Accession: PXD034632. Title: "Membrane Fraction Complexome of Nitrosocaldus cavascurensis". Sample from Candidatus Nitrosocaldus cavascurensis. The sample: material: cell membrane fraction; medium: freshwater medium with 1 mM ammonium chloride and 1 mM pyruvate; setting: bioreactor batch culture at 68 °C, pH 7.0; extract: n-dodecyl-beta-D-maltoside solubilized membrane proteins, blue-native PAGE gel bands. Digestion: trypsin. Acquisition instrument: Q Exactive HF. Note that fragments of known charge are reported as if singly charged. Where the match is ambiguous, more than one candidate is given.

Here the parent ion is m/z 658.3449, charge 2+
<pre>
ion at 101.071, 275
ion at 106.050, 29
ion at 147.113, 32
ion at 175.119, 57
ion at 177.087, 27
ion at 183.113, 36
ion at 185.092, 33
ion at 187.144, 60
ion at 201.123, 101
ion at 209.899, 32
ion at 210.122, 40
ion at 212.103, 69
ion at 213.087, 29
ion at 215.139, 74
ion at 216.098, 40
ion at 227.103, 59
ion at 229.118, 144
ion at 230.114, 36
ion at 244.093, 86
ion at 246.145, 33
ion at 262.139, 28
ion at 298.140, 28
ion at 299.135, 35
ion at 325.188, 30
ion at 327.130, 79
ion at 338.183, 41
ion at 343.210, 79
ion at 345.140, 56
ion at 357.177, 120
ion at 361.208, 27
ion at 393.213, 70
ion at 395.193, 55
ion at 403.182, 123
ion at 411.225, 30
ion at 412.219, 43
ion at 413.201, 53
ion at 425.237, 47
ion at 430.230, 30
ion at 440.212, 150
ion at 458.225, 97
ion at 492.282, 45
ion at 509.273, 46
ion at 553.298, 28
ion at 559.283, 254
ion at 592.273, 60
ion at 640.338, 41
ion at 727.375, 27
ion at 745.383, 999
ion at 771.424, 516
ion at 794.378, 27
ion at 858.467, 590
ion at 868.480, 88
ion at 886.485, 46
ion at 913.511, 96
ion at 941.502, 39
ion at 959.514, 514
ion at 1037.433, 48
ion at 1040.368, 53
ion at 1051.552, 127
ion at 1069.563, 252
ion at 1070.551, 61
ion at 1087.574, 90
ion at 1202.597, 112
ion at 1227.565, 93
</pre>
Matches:
1. LDQTLSVRPEAS	0.99
Molecular formula: C55H94N16O21; Intensity explained: 71%; Protein: Putative Surface associated S-layer protein (NCAV_0187, A0A2K5AP30); Residues: 556-567; Taxon: Candidatus Nitrosocaldus; Observed mass: 1314.675 Da; Peptide ends: one end was not made by the enzyme
Assignments: 101.071 (imm. Q), 106.050 (y(1)), 177.087 (y(2)), 187.144 (int TL-CO), 201.123 (a(2)), 212.103 (int QT-H2O), 215.139 (int TL), 216.098 (int DQ-CO), 227.103 (int PE), 229.118 (b(2)), 230.114 (int QT), 244.093 (int DQ), 298.140 (int PEA), 327.130 (int DQT-H2O), 343.210 (int SVR), 345.140 (int DQT), 357.177 (b(3)), 403.182 (y(4)), 430.230 (a(4)), 440.212 (b(4)-H2O), 458.225 (b(4)), 553.298 (b(5)-H2O), 559.283 (y(5)), 727.375 (y(7)-H2O), 745.383 (y(7)), 858.467 (y(8)), 913.511 (b(8)), 941.502 (y(9)-H2O), 959.514 (y(9)), 1069.563 (y(10)-H2O), 1070.551 (y(10)-NH3), 1087.574 (y(10)), 1202.597 (y(11))